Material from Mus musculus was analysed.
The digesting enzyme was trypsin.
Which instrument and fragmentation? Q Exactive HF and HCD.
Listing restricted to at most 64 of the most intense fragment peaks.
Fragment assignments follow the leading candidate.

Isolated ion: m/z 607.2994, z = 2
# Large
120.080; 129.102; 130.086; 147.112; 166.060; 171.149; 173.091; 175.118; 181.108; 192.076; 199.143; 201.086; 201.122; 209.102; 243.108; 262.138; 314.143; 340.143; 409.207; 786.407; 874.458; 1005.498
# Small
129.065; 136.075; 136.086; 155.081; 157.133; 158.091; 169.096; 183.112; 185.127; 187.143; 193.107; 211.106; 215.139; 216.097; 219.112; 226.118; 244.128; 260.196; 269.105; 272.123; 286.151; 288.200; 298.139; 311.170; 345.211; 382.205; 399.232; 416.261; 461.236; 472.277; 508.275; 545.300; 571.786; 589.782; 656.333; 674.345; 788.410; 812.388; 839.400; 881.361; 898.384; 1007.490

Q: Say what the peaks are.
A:
209.102 b(2)
1005.498 y(8)
874.458 y(7)
181.108 a(2)
175.118 y(1)
340.143 b(3)
416.261 y(3)
545.300 y(4)
674.345 y(5)
571.786 y(9)++
656.333 y(5)-H2O
158.091 y(1)-NH3
399.232 y(3)-NH3
288.200 y(2)

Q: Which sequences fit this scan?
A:
* AHMSLEEQLR | very high

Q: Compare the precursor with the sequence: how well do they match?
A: The calculated value is m/z 607.3033, and the resulting error is -6.5 ppm.

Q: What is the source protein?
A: Bromodomain-containing protein 1 (Brd1, G5E8P1), residues 710 to 719.